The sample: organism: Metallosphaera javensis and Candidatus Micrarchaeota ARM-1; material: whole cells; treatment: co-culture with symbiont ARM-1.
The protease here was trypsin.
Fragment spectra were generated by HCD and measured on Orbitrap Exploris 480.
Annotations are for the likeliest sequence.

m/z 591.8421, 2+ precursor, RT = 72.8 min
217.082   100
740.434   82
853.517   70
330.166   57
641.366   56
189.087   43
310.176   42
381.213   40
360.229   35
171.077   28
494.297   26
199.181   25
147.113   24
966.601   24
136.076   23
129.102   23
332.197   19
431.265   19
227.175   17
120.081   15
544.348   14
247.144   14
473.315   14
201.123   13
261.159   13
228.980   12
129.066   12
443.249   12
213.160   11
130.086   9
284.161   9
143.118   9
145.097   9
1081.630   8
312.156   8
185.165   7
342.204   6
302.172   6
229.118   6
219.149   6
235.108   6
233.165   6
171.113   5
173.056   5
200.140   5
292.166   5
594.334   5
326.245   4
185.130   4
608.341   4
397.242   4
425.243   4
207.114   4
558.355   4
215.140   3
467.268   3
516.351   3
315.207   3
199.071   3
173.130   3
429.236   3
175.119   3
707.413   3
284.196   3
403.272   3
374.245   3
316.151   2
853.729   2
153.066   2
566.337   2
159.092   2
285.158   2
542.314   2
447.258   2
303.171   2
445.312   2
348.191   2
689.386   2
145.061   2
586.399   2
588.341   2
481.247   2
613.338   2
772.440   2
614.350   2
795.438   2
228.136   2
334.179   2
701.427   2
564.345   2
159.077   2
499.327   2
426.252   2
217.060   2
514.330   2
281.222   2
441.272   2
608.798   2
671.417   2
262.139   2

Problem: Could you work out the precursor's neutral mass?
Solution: Taking the proton mass 1.00728 off the m/z and then multiplying by 2 gives 1181.670 Da.

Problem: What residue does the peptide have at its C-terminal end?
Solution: K (lysine).

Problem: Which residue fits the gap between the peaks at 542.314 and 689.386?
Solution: Taking the difference yields 147.072, in agreement with phenylalanine (F), residue mass 147.068.

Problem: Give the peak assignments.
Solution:
| m/z | ion |
|---|---|
| 147.113 | y1 |
| 310.176 | y2 |
| 381.213 | y3 |
| 494.297 | y4 |
| 641.366 | y5 |
| 740.434 | y6 |
| 853.517 | y7 |
| 966.601 | y8 |
| 1081.630 | y9 |
| 217.082 | b2 |
| 330.166 | b3 |
| 443.249 | b4 |
| 542.314 | b5 |
| 689.386 | b6 |
| 129.102 | y1-H2O |
| 130.086 | y1-NH3 |
| 292.166 | y2-H2O |
| 199.071 | b2-H2O |
| 312.156 | b3-H2O |
| 425.243 | b4-H2O |
| 189.087 | a2 |
| 302.172 | a3 |
| 185.130 | LA internal |
| 185.165 | LV-CO internal |
| 199.181 | IL-CO internal |
| 201.123 | DI-CO internal |
| 207.114 | AY-CO internal |
| 213.160 | LV internal |
| 219.149 | VF-CO internal |
| 227.175 | IL internal |
| 229.118 | DI internal |
| 233.165 | FL-CO internal |
| 235.108 | AY internal |
| 247.144 | VF internal |
| 261.159 | FL internal |
| 326.245 | ILV internal |
| 332.197 | FLA internal |
| 342.204 | DIL internal |
| 348.191 | LAY internal |
| 360.229 | LVF internal |
| 431.265 | VFLA internal |
| 441.272 | DILV internal |
| 473.315 | ILVF internal |
| 120.081 | imm(F) |
| 136.076 | imm(Y) |

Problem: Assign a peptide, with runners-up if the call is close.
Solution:
1. TDILVFLAYK (confidence 0.99)

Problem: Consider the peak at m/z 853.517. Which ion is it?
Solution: The ion observed at m/z 853.517 is y7. It represents the last 7 residues (LVFLAYK), charge 1+.

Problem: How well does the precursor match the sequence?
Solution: Referenced to the computed m/z of 591.8421, the error is 0.0 ppm.

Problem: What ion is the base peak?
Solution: m/z 217.082 is assigned as b2, that is, the first 2 residues (TD), charge 1+.